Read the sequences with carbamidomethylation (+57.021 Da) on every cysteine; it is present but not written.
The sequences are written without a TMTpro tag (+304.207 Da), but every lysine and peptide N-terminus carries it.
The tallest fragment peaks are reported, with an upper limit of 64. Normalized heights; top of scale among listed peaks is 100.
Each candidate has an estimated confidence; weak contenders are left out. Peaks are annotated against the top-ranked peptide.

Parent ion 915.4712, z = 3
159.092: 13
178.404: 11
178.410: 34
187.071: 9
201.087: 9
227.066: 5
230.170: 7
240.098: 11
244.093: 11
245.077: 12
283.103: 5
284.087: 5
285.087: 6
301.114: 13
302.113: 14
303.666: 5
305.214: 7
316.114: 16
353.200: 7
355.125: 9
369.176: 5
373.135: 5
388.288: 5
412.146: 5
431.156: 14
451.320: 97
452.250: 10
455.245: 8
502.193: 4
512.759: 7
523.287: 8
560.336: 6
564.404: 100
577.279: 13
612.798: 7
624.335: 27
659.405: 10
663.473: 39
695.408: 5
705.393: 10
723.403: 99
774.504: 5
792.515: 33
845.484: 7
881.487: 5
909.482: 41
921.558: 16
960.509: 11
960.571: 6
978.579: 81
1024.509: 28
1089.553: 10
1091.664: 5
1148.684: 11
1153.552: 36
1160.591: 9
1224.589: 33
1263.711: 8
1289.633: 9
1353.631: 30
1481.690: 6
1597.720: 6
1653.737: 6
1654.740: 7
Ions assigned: 451.320 = y1 | 564.404 = y2 | 663.473 = y3 | 792.515 = y4 | 921.558 = y5 | 978.579 = y6 | 1091.664 = y7 | 1148.684 = y8 | 1263.711 = y9 | 452.250 = b1 | 523.287 = b2 | 624.335 = b3 | 723.403 = b4 | 909.482 = b5 | 1024.509 = b6 | 1153.552 = b7 | 1224.589 = b8 | 1353.631 = b9 | 1481.690 = b10 | 1653.737 = b12 | 774.504 = y4-18 | 960.571 = y6-18 | 560.336 = b3-64 | 659.405 = b4-64 | 705.393 = b4-18 | 845.484 = b5-64 | 960.509 = b6-64 | 1089.553 = b7-64 | 1160.591 = b8-64 | 1289.633 = b9-64 | 695.408 = a4 | 881.487 = a5 | 187.071 = GE internal | 201.087 = EA internal | 227.066 = DE-18 internal | 244.093 = QD internal | 245.077 = DE internal | 301.114 = QDG internal | 302.113 = WD internal | 316.114 = DEA internal | 355.125 = EQD-18 internal | 373.135 = EQD internal | 431.156 = WDE internal | 502.193 = WDEA internal | 159.092 = imm W | 305.214 = whole tag | 1654.740 = b12 iso1
Peptide call: M[Oxidation]ATVWDEAEQDGIGEEVLK
Confidence: very strong, 99%
Competing matches: none found
Calculated monoisotopic mass: 2743.3872 Da | Bonds covered: 18 of 18 | Protein: 26S proteasome regulatory subunit 6A (PSMC3, P17980) | Position in protein: 17-35 | Protein's organism: Homo sapiens | Measured neutral mass: 2743.392 Da

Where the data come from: Taxonomy: Homo sapiens. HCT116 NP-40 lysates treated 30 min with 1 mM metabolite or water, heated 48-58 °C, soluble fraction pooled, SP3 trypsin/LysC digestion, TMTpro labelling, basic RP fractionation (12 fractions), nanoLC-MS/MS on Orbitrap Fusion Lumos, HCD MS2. Digestion enzyme: trypsin. Fragment spectra were generated by HCD and measured on Orbitrap Fusion Lumos.